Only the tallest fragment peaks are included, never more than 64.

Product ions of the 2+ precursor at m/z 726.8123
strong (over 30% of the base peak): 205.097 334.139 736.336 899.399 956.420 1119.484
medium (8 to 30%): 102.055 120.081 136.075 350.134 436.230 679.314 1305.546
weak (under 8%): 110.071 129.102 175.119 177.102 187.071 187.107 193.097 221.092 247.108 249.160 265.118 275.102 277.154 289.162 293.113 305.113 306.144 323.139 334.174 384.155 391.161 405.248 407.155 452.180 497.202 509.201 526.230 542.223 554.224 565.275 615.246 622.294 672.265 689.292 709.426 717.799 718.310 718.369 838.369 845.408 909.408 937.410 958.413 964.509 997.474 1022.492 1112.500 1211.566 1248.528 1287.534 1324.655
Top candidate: FGEYGYGGGEFGGR
Conf.: high, 99%
Next best: none
Modifications: none
Elemental formula: C66H85N17O21
Mass error: -0.4 ppm
Share of listed intensity explained: 85%
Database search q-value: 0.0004
Precursor neutral mass: 1451.610 Da
Residues the ladder does not order: none
Interpreted peaks:
imm(E)	102.055
imm(F)	120.081
imm(Y)	136.075
y1+	175.119
a2+	177.102
GE internal	187.071
YG-CO internal	193.097
b2+	205.097
YG internal	221.092
EY-CO internal	265.118
EY-H2O internal	275.102
y3+	289.162
EY internal	293.113
a3+	306.144
b3+	334.139
GEY internal	350.134
YGY internal	384.155
GGEF internal	391.161
GEYG internal	407.155
y4+	436.230
b4+	497.202
a5+	526.230
b5+	554.224
y5+	565.275
y6+	622.294
y7+	679.314
y8+	736.336
y9+	899.399
y10+	956.420
y11+	1119.484
y12+	1248.528
y13-H2O+	1287.534
y13+	1305.546

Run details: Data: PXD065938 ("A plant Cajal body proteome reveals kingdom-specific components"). The sample was sourced from Nicotiana benthamiana. Sample details: material: leaf nuclear fractions and isolated Cajal bodies; extract: fluorescence-activated sorted nuclei and particles, crosslink reversed; method: label-free, Orbitrap Exploris 480, top20 HCD; pooled peak list. The peptides result from digestion with trypsin. Where isotope peaks gave a fragment's charge, it was converted to its singly charged m/z.